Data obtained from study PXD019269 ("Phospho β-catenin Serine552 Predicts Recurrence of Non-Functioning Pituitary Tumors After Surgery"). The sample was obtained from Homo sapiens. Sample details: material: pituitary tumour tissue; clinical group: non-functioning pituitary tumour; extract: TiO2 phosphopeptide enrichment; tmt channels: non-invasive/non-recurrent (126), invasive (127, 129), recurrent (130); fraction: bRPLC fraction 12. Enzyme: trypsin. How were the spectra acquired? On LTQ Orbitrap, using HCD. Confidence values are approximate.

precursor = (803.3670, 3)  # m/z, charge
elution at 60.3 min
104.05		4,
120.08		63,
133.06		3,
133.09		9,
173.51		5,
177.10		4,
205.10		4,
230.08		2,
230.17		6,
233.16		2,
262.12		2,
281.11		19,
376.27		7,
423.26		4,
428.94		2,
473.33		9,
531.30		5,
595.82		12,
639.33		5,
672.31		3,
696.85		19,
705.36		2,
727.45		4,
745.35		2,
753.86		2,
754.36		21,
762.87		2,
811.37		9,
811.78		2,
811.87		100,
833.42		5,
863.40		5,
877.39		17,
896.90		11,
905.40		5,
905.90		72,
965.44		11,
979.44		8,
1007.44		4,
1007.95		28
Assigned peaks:
  281.11 y2
  423.26 b3²⁺
  531.30 b5²⁺
  595.82 b6²⁺
  639.33 b7²⁺
  696.85 b8²⁺
  754.36 b9²⁺
  811.87 b10²⁺
  877.39 b11²⁺
  905.90 b12²⁺
  979.44 b13²⁺
  1007.95 b14²⁺
  745.35 b9-H2O²⁺
  896.90 b12-H2O²⁺
  177.10 GF-CO internal
  205.10 GF internal
  262.12 GFG internal
  104.05 immonium M
  120.08 immonium F
  230.17 cleaved tag
Peptide candidates:
1) (tmt)-K(tmt)EESEESDDDMGFGLFD (99%)
PTMs: a TMT 6/10/11-plex tag on the N-terminus and a TMT 6/10/11-plex tag on K1
Calculated mass: 2407.0779 Da
Precursor error: +0.5 ppm
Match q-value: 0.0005
Neutral mass: 2407.079 Da
Order taken from the database: K1-E3, S4-E5, F16-D17